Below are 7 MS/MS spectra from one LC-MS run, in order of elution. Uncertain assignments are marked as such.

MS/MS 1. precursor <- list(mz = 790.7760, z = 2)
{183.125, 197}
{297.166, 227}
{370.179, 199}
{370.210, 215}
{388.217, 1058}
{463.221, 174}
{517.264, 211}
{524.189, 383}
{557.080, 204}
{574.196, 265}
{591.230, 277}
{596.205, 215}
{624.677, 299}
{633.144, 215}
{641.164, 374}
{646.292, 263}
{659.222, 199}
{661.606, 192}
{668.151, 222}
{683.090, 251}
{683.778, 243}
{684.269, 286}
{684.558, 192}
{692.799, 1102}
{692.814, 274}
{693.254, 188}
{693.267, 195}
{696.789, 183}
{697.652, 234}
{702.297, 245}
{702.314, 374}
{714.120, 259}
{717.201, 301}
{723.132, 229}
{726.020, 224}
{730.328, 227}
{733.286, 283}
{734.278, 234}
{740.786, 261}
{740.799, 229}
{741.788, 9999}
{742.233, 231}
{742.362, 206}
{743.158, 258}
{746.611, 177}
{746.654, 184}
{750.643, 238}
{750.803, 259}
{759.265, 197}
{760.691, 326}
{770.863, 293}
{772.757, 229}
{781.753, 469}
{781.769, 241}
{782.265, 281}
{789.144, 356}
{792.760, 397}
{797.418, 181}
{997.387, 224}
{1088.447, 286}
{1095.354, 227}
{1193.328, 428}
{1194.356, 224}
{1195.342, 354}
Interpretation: RAS(+79.97)EDS(+79.97)EEEPSGK (prob. 0.90)
Precursor mass error: -4.2 ppm
Intensity explained: 50%
Organism: Homo sapiens
Order not fixed by the main ion series: R1-E4, D5-E7, P10-K13
What each peak is:
{183.125, 197} n/a
{297.166, 227} b(3)-H3PO4
{370.179, 199} n/a
{370.210, 215} y(4)-H2O
{388.217, 1058} y(4)
{463.221, 174} n/a
{517.264, 211} y(5)
{524.189, 383} b(4)
{557.080, 204} n/a
{574.196, 265} n/a
{591.230, 277} n/a
{596.205, 215} n/a
{624.677, 299} n/a
{633.144, 215} n/a
{641.164, 374} n/a
{646.292, 263} y(6)
{659.222, 199} n/a
{661.606, 192} n/a
{668.151, 222} n/a
{683.090, 251} n/a
{683.778, 243} n/a
{684.269, 286} n/a
{684.558, 192} n/a
{692.799, 1102} n/a
{692.814, 274} n/a
{693.254, 188} n/a
{693.267, 195} n/a
{696.789, 183} n/a
{697.652, 234} n/a
{702.297, 245} n/a
{702.314, 374} n/a
{714.120, 259} n/a
{717.201, 301} n/a
{723.132, 229} n/a
{726.020, 224} n/a
{730.328, 227} n/a
{733.286, 283} n/a
{734.278, 234} n/a
{740.786, 261} n/a
{740.799, 229} n/a
{741.788, 9999} p-H3PO4++
{742.233, 231} n/a
{742.362, 206} n/a
{743.158, 258} n/a
{746.611, 177} n/a
{746.654, 184} n/a
{750.643, 238} n/a
{750.803, 259} n/a
{759.265, 197} n/a
{760.691, 326} n/a
{770.863, 293} n/a
{772.757, 229} n/a
{781.753, 469} n/a
{781.769, 241} p-H2O++
{782.265, 281} p-NH3++
{789.144, 356} n/a
{792.760, 397} n/a
{797.418, 181} n/a
{997.387, 224} n/a
{1088.447, 286} y(10)-H3PO4
{1095.354, 227} b(9)-H3PO4
{1193.328, 428} b(9)
{1194.356, 224} n/a
{1195.342, 354} n/a

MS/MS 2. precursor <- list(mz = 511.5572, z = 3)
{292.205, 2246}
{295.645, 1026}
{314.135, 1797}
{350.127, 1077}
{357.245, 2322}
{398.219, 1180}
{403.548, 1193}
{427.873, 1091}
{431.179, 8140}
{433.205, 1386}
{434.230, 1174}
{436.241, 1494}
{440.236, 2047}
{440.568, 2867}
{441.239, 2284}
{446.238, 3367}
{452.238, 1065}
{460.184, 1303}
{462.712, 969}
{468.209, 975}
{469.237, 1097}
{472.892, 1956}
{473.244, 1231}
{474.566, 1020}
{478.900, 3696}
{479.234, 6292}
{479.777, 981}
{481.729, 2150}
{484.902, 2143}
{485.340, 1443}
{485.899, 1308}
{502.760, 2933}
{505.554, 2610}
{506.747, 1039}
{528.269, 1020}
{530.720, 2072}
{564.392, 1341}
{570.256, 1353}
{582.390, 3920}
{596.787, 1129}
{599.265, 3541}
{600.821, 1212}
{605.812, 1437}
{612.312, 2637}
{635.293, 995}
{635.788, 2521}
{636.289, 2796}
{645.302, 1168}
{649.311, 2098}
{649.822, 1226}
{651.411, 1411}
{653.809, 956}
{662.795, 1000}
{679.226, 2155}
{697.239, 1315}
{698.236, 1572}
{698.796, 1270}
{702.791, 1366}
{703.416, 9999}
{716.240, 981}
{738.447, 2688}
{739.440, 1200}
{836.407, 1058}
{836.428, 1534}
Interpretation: HSHS(+79.97)PASS(+79.97)PKPLK (prob. 0.80) or HS(+79.97)HSPASS(+79.97)PKPLK (prob. 0.10)
Organism: Homo sapiens
What each peak is (top candidate):
{292.205, 2246} n/a
{295.645, 1026} n/a
{314.135, 1797} n/a
{350.127, 1077} n/a
{357.245, 2322} y(3)
{398.219, 1180} n/a
{403.548, 1193} n/a
{427.873, 1091} n/a
{431.179, 8140} b(4)-H3PO4
{433.205, 1386} n/a
{434.230, 1174} n/a
{436.241, 1494} n/a
{440.236, 2047} n/a
{440.568, 2867} n/a
{441.239, 2284} n/a
{446.238, 3367} n/a
{452.238, 1065} n/a
{460.184, 1303} n/a
{462.712, 969} n/a
{468.209, 975} n/a
{469.237, 1097} n/a
{472.892, 1956} n/a
{473.244, 1231} n/a
{474.566, 1020} n/a
{478.900, 3696} p-H3PO4+++
{479.234, 6292} p-H3PO4+++ isotope
{479.777, 981} n/a
{481.729, 2150} n/a
{484.902, 2143} n/a
{485.340, 1443} y(4)
{485.899, 1308} n/a
{502.760, 2933} y(9)++
{505.554, 2610} p-H2O+++
{506.747, 1039} n/a
{528.269, 1020} n/a
{530.720, 2072} n/a
{564.392, 1341} n/a
{570.256, 1353} n/a
{582.390, 3920} y(5)
{596.787, 1129} n/a
{599.265, 3541} b(6)-H3PO4
{600.821, 1212} n/a
{605.812, 1437} n/a
{612.312, 2637} n/a
{635.293, 995} n/a
{635.788, 2521} n/a
{636.289, 2796} n/a
{645.302, 1168} n/a
{649.311, 2098} y(12)-H3PO4++
{649.822, 1226} n/a
{651.411, 1411} y(6)-H3PO4
{653.809, 956} n/a
{662.795, 1000} n/a
{679.226, 2155} b(6)-H2O
{697.239, 1315} b(6)
{698.236, 1572} n/a
{698.796, 1270} n/a
{702.791, 1366} n/a
{703.416, 9999} n/a
{716.240, 981} n/a
{738.447, 2688} y(7)-H3PO4
{739.440, 1200} n/a
{836.407, 1058} n/a
{836.428, 1534} y(7)

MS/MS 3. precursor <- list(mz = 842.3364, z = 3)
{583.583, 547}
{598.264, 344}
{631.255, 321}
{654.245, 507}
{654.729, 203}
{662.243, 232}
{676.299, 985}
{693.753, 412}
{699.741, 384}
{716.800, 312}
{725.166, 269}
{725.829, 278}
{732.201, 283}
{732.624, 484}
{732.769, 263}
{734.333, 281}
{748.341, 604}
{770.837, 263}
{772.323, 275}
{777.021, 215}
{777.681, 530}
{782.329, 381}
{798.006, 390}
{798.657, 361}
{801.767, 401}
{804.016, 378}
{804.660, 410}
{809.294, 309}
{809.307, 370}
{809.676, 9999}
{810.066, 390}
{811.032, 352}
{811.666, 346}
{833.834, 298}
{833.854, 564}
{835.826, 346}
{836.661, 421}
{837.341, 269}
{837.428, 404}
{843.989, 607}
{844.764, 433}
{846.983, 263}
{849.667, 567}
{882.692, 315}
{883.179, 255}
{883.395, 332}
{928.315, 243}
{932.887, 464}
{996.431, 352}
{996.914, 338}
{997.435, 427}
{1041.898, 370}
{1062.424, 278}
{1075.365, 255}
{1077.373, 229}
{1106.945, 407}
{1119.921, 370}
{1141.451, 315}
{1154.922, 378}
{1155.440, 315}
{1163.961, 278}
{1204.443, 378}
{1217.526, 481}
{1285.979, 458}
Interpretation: KS(+79.97)AS(+79.97)PEVSEGHENQHGQESEAK (prob. 0.85)
Precursor mass error: -1.2 ppm
Intensity explained: 44%
Organism: Homo sapiens
Order not fixed by the main ion series: K1-S4, P5-E6, S8-E9, G10-E12, N13-H15, G16-K22
What each peak is:
{583.583, 547} n/a
{598.264, 344} n/a
{631.255, 321} n/a
{654.245, 507} n/a
{654.729, 203} n/a
{662.243, 232} b(6)-H3PO4
{676.299, 985} n/a
{693.753, 412} n/a
{699.741, 384} b(12)++
{716.800, 312} y(13)-H2O++
{725.166, 269} n/a
{725.829, 278} y(13)++
{732.201, 283} n/a
{732.624, 484} n/a
{732.769, 263} n/a
{734.333, 281} n/a
{748.341, 604} y(7)
{770.837, 263} n/a
{772.323, 275} n/a
{777.021, 215} n/a
{777.681, 530} n/a
{782.329, 381} n/a
{798.006, 390} n/a
{798.657, 361} n/a
{801.767, 401} n/a
{804.016, 378} n/a
{804.660, 410} n/a
{809.294, 309} n/a
{809.307, 370} n/a
{809.676, 9999} p-H3PO4+++
{810.066, 390} n/a
{811.032, 352} n/a
{811.666, 346} n/a
{833.834, 298} n/a
{833.854, 564} y(15)++
{835.826, 346} n/a
{836.661, 421} p-NH3+++
{837.341, 269} n/a
{837.428, 404} n/a
{843.989, 607} n/a
{844.764, 433} n/a
{846.983, 263} n/a
{849.667, 567} n/a
{882.692, 315} n/a
{883.179, 255} n/a
{883.395, 332} y(16)++
{928.315, 243} b(8)-H2O
{932.887, 464} b(17)-H3PO4++
{996.431, 352} y(18)++
{996.914, 338} n/a
{997.435, 427} n/a
{1041.898, 370} n/a
{1062.424, 278} n/a
{1075.365, 255} b(9)
{1077.373, 229} n/a
{1106.945, 407} y(20)-NH3++
{1119.921, 370} n/a
{1141.451, 315} n/a
{1154.922, 378} n/a
{1155.440, 315} n/a
{1163.961, 278} n/a
{1204.443, 378} n/a
{1217.526, 481} n/a
{1285.979, 458} n/a

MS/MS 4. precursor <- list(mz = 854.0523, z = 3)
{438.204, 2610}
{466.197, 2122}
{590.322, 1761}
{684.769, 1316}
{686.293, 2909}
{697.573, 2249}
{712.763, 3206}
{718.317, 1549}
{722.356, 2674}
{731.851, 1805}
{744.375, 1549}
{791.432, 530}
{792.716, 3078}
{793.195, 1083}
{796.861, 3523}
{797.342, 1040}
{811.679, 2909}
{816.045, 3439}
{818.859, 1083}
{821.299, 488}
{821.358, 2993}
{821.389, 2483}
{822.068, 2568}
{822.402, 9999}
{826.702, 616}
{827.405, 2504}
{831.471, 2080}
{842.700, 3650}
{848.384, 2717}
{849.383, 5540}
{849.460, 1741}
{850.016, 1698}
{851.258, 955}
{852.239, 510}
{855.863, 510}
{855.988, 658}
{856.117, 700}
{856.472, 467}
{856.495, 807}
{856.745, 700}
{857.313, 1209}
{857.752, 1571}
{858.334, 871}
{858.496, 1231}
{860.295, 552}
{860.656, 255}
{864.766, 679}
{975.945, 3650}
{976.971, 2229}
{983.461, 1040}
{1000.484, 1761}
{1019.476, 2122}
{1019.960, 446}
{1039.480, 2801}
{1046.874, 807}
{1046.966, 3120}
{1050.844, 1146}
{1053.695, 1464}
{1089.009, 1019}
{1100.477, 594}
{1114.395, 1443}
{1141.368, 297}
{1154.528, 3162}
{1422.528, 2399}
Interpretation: DHNVGSPPKSPTHAS(+79.97)PQHTQTEK (prob. 0.40) or DHNVGSPPKSPTHASPQHT(+79.97)QTEK (prob. 0.10) or DHNVGSPPKSPTHASPQHTQT(+79.97)EK (prob. 0.05)
What each peak is (top candidate):
{438.204, 2610} a(4)
{466.197, 2122} b(4)
{590.322, 1761} n/a
{684.769, 1316} n/a
{686.293, 2909} n/a
{697.573, 2249} n/a
{712.763, 3206} n/a
{718.317, 1549} n/a
{722.356, 2674} n/a
{731.851, 1805} n/a
{744.375, 1549} n/a
{791.432, 530} n/a
{792.716, 3078} n/a
{793.195, 1083} n/a
{796.861, 3523} n/a
{797.342, 1040} n/a
{811.679, 2909} n/a
{816.045, 3439} n/a
{818.859, 1083} n/a
{821.299, 488} n/a
{821.358, 2993} n/a
{821.389, 2483} p-H3PO4+++
{822.068, 2568} n/a
{822.402, 9999} n/a
{826.702, 616} n/a
{827.405, 2504} n/a
{831.471, 2080} n/a
{842.700, 3650} n/a
{848.384, 2717} p-NH3+++
{849.383, 5540} n/a
{849.460, 1741} n/a
{850.016, 1698} n/a
{851.258, 955} n/a
{852.239, 510} n/a
{855.863, 510} n/a
{855.988, 658} n/a
{856.117, 700} n/a
{856.472, 467} n/a
{856.495, 807} n/a
{856.745, 700} n/a
{857.313, 1209} n/a
{857.752, 1571} n/a
{858.334, 871} n/a
{858.496, 1231} n/a
{860.295, 552} n/a
{860.656, 255} n/a
{864.766, 679} n/a
{975.945, 3650} y(17)++
{976.971, 2229} n/a
{983.461, 1040} n/a
{1000.484, 1761} n/a
{1019.476, 2122} b(10)
{1019.960, 446} n/a
{1039.480, 2801} n/a
{1046.874, 807} n/a
{1046.966, 3120} n/a
{1050.844, 1146} n/a
{1053.695, 1464} n/a
{1089.009, 1019} y(20)-NH3++
{1100.477, 594} n/a
{1114.395, 1443} n/a
{1141.368, 297} n/a
{1154.528, 3162} y(21)++
{1422.528, 2399} n/a

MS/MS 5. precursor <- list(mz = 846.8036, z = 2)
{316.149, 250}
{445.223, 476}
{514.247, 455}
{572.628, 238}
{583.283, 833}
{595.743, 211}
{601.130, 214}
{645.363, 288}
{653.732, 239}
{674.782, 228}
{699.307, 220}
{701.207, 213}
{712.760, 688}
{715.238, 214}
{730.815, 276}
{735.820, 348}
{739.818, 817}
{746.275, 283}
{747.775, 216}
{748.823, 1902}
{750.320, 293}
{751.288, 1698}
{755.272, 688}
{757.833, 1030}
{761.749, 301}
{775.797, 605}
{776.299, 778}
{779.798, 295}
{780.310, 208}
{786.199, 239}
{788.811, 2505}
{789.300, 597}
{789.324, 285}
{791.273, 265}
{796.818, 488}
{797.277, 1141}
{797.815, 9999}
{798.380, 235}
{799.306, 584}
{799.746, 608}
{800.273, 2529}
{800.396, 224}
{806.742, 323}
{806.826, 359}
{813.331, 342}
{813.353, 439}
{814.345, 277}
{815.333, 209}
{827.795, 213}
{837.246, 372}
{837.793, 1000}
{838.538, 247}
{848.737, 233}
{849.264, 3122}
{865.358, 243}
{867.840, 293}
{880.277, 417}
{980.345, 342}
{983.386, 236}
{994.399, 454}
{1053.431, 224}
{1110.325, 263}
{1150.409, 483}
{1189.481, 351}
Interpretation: IGHHS(+79.97)TS(+79.97)DDSSAYR (prob. 0.80) or IGHHS(+79.97)T(+79.97)SDDSSAYR (prob. 0.10)
Organism: Homo sapiens
What each peak is (top candidate):
{316.149, 250} n/a
{445.223, 476} b(4)
{514.247, 455} b(5)-H3PO4
{572.628, 238} n/a
{583.283, 833} y(5)
{595.743, 211} n/a
{601.130, 214} n/a
{645.363, 288} n/a
{653.732, 239} n/a
{674.782, 228} n/a
{699.307, 220} n/a
{701.207, 213} n/a
{712.760, 688} y(12)-H3PO4++
{715.238, 214} n/a
{730.815, 276} n/a
{735.820, 348} n/a
{739.818, 817} n/a
{746.275, 283} n/a
{747.775, 216} n/a
{748.823, 1902} n/a
{750.320, 293} n/a
{751.288, 1698} n/a
{755.272, 688} n/a
{757.833, 1030} n/a
{761.749, 301} y(12)++
{775.797, 605} n/a
{776.299, 778} n/a
{779.798, 295} n/a
{780.310, 208} n/a
{786.199, 239} n/a
{788.811, 2505} n/a
{789.300, 597} n/a
{789.324, 285} n/a
{791.273, 265} n/a
{796.818, 488} n/a
{797.277, 1141} n/a
{797.815, 9999} p-H3PO4++
{798.380, 235} n/a
{799.306, 584} n/a
{799.746, 608} n/a
{800.273, 2529} n/a
{800.396, 224} n/a
{806.742, 323} n/a
{806.826, 359} n/a
{813.331, 342} y(7)
{813.353, 439} n/a
{814.345, 277} n/a
{815.333, 209} n/a
{827.795, 213} n/a
{837.246, 372} n/a
{837.793, 1000} p-H2O++
{838.538, 247} n/a
{848.737, 233} n/a
{849.264, 3122} n/a
{865.358, 243} n/a
{867.840, 293} n/a
{880.277, 417} b(7)
{980.345, 342} y(8)
{983.386, 236} n/a
{994.399, 454} n/a
{1053.431, 224} n/a
{1110.325, 263} b(9)
{1150.409, 483} y(10)-H3PO4
{1189.481, 351} n/a

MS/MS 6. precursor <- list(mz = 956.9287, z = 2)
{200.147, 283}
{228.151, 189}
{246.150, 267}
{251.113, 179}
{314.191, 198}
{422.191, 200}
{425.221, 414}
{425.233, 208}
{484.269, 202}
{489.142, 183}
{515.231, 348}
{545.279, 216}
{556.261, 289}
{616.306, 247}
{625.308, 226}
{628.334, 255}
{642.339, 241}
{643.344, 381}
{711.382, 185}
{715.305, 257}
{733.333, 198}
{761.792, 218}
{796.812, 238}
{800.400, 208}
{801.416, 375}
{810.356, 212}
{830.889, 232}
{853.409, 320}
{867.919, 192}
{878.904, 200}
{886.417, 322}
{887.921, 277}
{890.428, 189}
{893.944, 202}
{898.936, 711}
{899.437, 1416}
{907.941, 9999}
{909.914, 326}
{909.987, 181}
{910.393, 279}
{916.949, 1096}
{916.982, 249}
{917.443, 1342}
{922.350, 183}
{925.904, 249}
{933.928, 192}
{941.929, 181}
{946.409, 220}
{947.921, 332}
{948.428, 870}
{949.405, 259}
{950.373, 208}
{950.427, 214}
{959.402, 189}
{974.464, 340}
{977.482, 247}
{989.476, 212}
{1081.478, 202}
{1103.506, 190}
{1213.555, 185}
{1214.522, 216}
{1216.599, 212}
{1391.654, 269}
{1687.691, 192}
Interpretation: RAS(+79.97)QSSLESSTGPPC(+57.02)IR (prob. 0.65) or RASQS(+79.97)SLESSTGPPC(+57.02)IR (prob. 0.20) or RASQSS(+79.97)LESSTGPPC(+57.02)IR (prob. 0.15)
Organism: Homo sapiens
What each peak is (top candidate):
{200.147, 283} a(2)
{228.151, 189} n/a
{246.150, 267} n/a
{251.113, 179} n/a
{314.191, 198} n/a
{422.191, 200} n/a
{425.221, 414} b(4)-H3PO4
{425.233, 208} n/a
{484.269, 202} n/a
{489.142, 183} n/a
{515.231, 348} n/a
{545.279, 216} y(4)
{556.261, 289} n/a
{616.306, 247} n/a
{625.308, 226} y(5)-NH3
{628.334, 255} n/a
{642.339, 241} y(5)
{643.344, 381} n/a
{711.382, 185} n/a
{715.305, 257} n/a
{733.333, 198} b(14)++
{761.792, 218} n/a
{796.812, 238} n/a
{800.400, 208} y(7)
{801.416, 375} n/a
{810.356, 212} b(7)
{830.889, 232} n/a
{853.409, 320} n/a
{867.919, 192} n/a
{878.904, 200} n/a
{886.417, 322} n/a
{887.921, 277} n/a
{890.428, 189} n/a
{893.944, 202} n/a
{898.936, 711} n/a
{899.437, 1416} n/a
{907.941, 9999} p-H3PO4++
{909.914, 326} n/a
{909.987, 181} n/a
{910.393, 279} n/a
{916.949, 1096} n/a
{916.982, 249} n/a
{917.443, 1342} n/a
{922.350, 183} b(8)-NH3
{925.904, 249} n/a
{933.928, 192} n/a
{941.929, 181} n/a
{946.409, 220} n/a
{947.921, 332} p-H2O++
{948.428, 870} p-NH3++
{949.405, 259} n/a
{950.373, 208} n/a
{950.427, 214} n/a
{959.402, 189} n/a
{974.464, 340} y(9)
{977.482, 247} n/a
{989.476, 212} n/a
{1081.478, 202} n/a
{1103.506, 190} y(10)
{1213.555, 185} n/a
{1214.522, 216} b(11)
{1216.599, 212} y(11)
{1391.654, 269} n/a
{1687.691, 192} n/a

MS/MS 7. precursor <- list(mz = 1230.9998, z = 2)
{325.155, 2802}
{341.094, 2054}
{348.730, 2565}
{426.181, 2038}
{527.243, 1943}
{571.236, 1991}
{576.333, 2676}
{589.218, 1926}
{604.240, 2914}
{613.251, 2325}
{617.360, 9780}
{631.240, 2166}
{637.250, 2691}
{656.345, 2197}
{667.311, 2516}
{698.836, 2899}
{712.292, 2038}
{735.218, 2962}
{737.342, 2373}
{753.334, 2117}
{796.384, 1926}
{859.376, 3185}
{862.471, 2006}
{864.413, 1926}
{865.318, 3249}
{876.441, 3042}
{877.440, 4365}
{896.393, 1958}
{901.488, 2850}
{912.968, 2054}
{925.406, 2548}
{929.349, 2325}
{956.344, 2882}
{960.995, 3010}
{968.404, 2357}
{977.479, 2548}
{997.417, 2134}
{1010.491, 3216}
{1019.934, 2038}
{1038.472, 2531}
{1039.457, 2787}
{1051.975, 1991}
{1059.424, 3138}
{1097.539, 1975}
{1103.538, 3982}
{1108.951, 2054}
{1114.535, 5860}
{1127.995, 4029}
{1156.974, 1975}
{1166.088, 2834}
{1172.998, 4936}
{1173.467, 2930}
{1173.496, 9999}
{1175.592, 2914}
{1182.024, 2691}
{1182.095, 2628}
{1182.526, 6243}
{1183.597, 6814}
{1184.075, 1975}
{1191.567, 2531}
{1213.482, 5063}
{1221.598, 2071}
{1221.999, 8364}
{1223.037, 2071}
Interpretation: QC(+57.02)S(+79.97)LNC(+57.02)ISSGC(+57.02)HTSGDSLELR (prob. 0.50) or QC(+57.02)SLNC(+57.02)ISS(+79.97)GC(+57.02)HTSGDSLELR (prob. 0.20) or QC(+57.02)SLNC(+57.02)IS(+79.97)SGC(+57.02)HTSGDSLELR (prob. 0.20)
Organism: Homo sapiens
What each peak is (top candidate):
{325.155, 2802} n/a
{341.094, 2054} n/a
{348.730, 2565} n/a
{426.181, 2038} n/a
{527.243, 1943} n/a
{571.236, 1991} n/a
{576.333, 2676} n/a
{589.218, 1926} n/a
{604.240, 2914} n/a
{613.251, 2325} n/a
{617.360, 9780} y(5)
{631.240, 2166} n/a
{637.250, 2691} n/a
{656.345, 2197} n/a
{667.311, 2516} n/a
{698.836, 2899} n/a
{712.292, 2038} n/a
{735.218, 2962} n/a
{737.342, 2373} n/a
{753.334, 2117} y(14)++
{796.384, 1926} n/a
{859.376, 3185} n/a
{862.471, 2006} n/a
{864.413, 1926} n/a
{865.318, 3249} b(15)++
{876.441, 3042} y(8)
{877.440, 4365} n/a
{896.393, 1958} n/a
{901.488, 2850} n/a
{912.968, 2054} n/a
{925.406, 2548} n/a
{929.349, 2325} n/a
{956.344, 2882} b(7)
{960.995, 3010} n/a
{968.404, 2357} n/a
{977.479, 2548} y(9)
{997.417, 2134} n/a
{1010.491, 3216} n/a
{1019.934, 2038} n/a
{1038.472, 2531} n/a
{1039.457, 2787} n/a
{1051.975, 1991} n/a
{1059.424, 3138} n/a
{1097.539, 1975} y(10)-NH3
{1103.538, 3982} n/a
{1108.951, 2054} n/a
{1114.535, 5860} y(10)
{1127.995, 4029} n/a
{1156.974, 1975} n/a
{1166.088, 2834} n/a
{1172.998, 4936} n/a
{1173.467, 2930} n/a
{1173.496, 9999} n/a
{1175.592, 2914} n/a
{1182.024, 2691} p-H3PO4++
{1182.095, 2628} n/a
{1182.526, 6243} p-H3PO4++ isotope
{1183.597, 6814} n/a
{1184.075, 1975} n/a
{1191.567, 2531} n/a
{1213.482, 5063} n/a
{1221.598, 2071} n/a
{1221.999, 8364} p-H2O++
{1223.037, 2071} n/a

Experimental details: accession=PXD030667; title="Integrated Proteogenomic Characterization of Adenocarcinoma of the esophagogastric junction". Sample origin: Homo sapiens. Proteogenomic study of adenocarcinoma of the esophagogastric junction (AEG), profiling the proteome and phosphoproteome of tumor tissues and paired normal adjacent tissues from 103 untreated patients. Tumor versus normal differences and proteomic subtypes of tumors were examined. Proteolytic enzyme: trypsin. MS instrument: autoflex.